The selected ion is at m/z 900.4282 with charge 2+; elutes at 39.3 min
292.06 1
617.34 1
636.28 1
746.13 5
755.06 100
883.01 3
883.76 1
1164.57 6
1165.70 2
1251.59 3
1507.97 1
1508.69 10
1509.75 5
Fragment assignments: 1164.57 is y10 | 1251.59 is y11 | 1508.69 is y13 | 755.06 is y13^2 | 292.06 is b2 | 636.28 is b5 | 1165.70 is y10 13C | 1509.75 is y13 13C
Assignment: YQPC(cam)SPSTQEELINK(+6) (0.60)

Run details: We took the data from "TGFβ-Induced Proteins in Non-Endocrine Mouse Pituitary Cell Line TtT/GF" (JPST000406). Organism(s): Mus musculus. The sample: strain: TtT/GF; material: cultured cells; silac mix: vehicle (light) and TGFβ (heavy); fraction: fraction 4. Proteolysis was carried out with trypsin. The data come from LTQ Orbitrap. Fragment m/z values are accurate only to about 0.5.